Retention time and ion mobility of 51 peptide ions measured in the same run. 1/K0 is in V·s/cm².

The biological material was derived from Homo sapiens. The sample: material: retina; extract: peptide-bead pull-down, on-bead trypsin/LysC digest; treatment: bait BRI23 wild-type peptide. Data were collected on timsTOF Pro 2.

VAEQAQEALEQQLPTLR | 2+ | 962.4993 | 32.9 min | 1.163
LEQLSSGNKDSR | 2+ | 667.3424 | 6.8 min | 0.956
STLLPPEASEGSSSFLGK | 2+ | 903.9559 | 31.9 min | 1.142
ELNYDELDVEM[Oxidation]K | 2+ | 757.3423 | 30.7 min | 1.023
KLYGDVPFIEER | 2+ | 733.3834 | 29.7 min | 1.036
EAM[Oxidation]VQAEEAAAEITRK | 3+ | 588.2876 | 28.6 min | 0.880
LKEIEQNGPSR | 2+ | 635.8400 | 7.6 min | 0.908
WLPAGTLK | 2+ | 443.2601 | 23.9 min | 0.790
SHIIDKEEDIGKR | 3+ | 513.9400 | 8.4 min | 0.789
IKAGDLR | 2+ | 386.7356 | 11.8 min | 0.760
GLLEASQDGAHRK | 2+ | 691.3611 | 8.9 min | 1.000
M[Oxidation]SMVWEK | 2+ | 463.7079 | 16.9 min | 0.798
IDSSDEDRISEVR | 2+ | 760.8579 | 13.3 min | 1.038
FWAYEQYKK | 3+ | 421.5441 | 20.1 min | 0.763
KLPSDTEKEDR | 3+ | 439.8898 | 5.3 min | 0.774
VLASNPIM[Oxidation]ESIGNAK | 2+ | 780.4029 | 32.4 min | 1.062
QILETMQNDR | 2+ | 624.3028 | 16.1 min | 0.935
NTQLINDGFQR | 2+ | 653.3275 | 20.1 min | 0.952
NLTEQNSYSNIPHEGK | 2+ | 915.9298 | 14.4 min | 1.102
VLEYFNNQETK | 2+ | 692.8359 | 20.7 min | 0.966
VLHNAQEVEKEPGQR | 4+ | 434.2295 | 7.6 min | 0.771
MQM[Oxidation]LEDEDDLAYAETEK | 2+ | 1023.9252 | 29.9 min | 1.186
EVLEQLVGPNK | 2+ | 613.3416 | 25.7 min | 0.930
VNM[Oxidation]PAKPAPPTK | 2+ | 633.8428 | 7.4 min | 0.919
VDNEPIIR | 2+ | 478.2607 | 13.8 min | 0.819
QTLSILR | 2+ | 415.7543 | 27.6 min | 0.783
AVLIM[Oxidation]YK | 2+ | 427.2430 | 23.8 min | 0.786
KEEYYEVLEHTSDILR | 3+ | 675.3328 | 33.3 min | 0.934
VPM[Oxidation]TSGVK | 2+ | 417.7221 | 6.2 min | 0.750
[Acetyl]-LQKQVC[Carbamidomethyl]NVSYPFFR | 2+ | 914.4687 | 25.4 min | 1.126
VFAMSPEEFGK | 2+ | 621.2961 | 29.8 min | 0.928
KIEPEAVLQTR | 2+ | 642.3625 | 18.8 min | 0.962
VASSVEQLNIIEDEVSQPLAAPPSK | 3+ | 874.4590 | 39.7 min | 1.048
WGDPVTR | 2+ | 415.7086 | 13.7 min | 0.763
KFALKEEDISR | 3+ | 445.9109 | 14.1 min | 0.790
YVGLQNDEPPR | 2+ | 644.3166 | 15.5 min | 0.931
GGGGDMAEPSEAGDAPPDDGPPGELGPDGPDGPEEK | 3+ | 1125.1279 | 23.1 min | 1.072
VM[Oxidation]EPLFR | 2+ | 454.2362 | 26.6 min | 0.806
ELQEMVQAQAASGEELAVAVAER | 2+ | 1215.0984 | 39.2 min | 1.237
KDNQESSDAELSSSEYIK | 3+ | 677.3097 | 16.3 min | 0.944
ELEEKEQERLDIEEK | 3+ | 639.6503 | 14.2 min | 0.937
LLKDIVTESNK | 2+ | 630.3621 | 16.1 min | 0.972
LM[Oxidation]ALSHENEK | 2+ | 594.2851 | 7.2 min | 0.917
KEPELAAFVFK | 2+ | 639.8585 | 34.1 min | 0.956
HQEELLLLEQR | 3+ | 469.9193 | 28.1 min | 0.776
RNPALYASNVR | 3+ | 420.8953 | 11.9 min | 0.761
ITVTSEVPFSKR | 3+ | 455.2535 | 21.2 min | 0.796
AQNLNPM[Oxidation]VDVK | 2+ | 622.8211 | 21.4 min | 0.945
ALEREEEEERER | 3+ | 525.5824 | 6.2 min | 0.811
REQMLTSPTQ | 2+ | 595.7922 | 12.0 min | 0.901
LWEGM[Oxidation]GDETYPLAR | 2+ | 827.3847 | 32.6 min | 1.065